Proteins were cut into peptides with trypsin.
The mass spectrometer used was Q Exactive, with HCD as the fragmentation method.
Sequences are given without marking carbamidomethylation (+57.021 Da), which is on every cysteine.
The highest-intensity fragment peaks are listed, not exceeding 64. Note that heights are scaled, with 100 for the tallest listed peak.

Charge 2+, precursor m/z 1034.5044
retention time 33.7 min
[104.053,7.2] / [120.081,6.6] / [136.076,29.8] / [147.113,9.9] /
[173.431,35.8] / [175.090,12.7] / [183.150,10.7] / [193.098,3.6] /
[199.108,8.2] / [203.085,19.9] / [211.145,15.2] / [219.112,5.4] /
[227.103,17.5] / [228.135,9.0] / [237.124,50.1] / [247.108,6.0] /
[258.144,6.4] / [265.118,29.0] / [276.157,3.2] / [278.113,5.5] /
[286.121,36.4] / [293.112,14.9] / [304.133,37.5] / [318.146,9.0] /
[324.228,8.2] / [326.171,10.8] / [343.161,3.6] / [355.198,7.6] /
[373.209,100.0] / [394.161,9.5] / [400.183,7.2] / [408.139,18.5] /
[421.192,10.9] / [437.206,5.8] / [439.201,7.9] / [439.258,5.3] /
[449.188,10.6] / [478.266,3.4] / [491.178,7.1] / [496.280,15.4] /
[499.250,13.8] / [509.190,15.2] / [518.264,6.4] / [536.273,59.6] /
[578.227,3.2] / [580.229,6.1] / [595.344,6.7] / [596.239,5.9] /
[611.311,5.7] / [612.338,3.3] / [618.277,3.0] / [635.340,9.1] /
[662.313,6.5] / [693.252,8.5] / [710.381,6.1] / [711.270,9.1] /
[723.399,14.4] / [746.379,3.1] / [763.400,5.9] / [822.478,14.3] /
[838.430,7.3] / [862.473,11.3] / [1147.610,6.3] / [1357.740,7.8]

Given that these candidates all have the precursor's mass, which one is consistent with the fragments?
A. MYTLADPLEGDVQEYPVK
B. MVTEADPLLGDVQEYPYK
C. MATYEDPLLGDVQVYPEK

Candidate C: MATYEDPLLGDVQVYPEK.

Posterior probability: 99%
Matched peaks: y3 = 373.209 | y4 = 536.273 | internal TY-28 = 237.124 | b3 = 304.133 | b3-18 = 286.121 | immonium Y = 136.076 | internal TY = 265.118 | b2 = 203.085 | internal YED = 408.139 | internal PE = 227.103 | internal PLLGD = 496.280 | internal TYED = 509.190 | internal PL = 211.145 | internal YE = 293.112 | a2 = 175.090 | y7 = 862.473 | internal DPL = 326.171 | internal PL-28 = 183.150 | b4-18 = 449.188 | y1 = 147.113 | internal TYE = 394.161 | y5 = 635.340 | b6 = 711.270 | internal VQ = 228.135 | b6-18 = 693.252 | internal PE-28 = 199.108 | internal PLL = 324.228 | y12 = 1357.740 | y3-18 = 355.198 | immonium M = 104.053 | internal GDVQ = 400.183 | internal PLLGDV = 595.344 | y2-18 = 258.144 | y4-18 = 518.264 | y10 = 1147.610 | internal TY-18 = 247.108 | b5 = 596.239 | y6 = 763.400 | internal DPLL = 439.258 | internal DVQ = 343.161 | b5-18 = 578.227 | y2 = 276.157 | y6-17 = 746.379